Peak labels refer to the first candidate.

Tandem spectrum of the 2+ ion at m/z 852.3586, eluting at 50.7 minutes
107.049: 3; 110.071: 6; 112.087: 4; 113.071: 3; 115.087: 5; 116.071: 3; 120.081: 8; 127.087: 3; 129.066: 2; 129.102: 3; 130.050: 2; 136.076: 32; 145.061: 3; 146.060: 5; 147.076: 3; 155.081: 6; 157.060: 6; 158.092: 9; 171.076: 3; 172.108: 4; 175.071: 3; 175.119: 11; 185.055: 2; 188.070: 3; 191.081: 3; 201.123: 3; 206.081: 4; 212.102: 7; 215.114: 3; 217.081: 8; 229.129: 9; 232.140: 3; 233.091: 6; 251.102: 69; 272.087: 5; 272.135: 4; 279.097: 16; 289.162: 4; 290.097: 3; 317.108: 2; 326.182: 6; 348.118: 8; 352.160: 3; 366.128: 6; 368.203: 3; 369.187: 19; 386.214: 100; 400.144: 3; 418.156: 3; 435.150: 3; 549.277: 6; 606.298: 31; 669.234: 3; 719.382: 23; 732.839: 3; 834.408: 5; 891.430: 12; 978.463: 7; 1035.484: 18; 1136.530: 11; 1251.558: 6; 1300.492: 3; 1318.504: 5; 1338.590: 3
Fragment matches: {"y(1)+": 175.119, "y(2)+": 232.140, "y(3)+": 289.162, "y(4)+": 386.214, "y(5)+": 549.277, "y(6)+": 606.298, "y(7)+": 719.382, "y(8)+": 834.408, "y(9)+": 891.430, "y(10)+": 978.463, "y(11)+": 1035.484, "y(12)+": 1136.530, "y(13)+": 1251.558, "y(14)+": 1338.590, "b(2)+": 279.097, "b(3)+": 366.128, "b(6)+": 669.234, "b(13)+": 1318.504, "y(1)-NH3+": 158.092, "y(2)-NH3+": 215.114, "y(3)-NH3+": 272.135, "y(4)-H2O+": 368.203, "y(4)-NH3+": 369.187, "b(3)-H2O+": 348.118, "b(4)-H2O+": 435.150, "b(13)-H2O+": 1300.492, "a(2)+": 251.102, "int PG-CO": 127.087, "int GS": 145.061, "int SS-CO": 147.076, "int PG": 155.081, "int SS-H2O": 157.060, "int SS": 175.071, "int PGG": 212.102, "int DT": 217.081, "int SSD-H2O": 272.087, "int SSD": 290.097, "int GSGD": 317.108, "Imm-R-NH3": 112.087, "Imm-Y": 136.076}
Likeliest peptide: DYSSDTGSGDIGYPGGR (secure)
PTMs: none; Elemental formula: C70H102N20O30; Explained intensity: 83%; Bond coverage: 15 of 16; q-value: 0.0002; Protein: Uncharacterized protein (Bma-gei-15, A0A7I4KIW4); Protein's organism: Brugia malayi; Precursor neutral mass: 1702.703 Da

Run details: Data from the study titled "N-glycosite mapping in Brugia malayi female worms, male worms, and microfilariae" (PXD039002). Material from Brugia malayi was analysed. The sample: material: microfilariae; time: microfilariae; treatment: PNGase F deglycosylation in 18O water; extract: total tryptic peptides (no enrichment). The digest was prepared with trypsin. How were the spectra acquired? On Q Exactive, using HCD.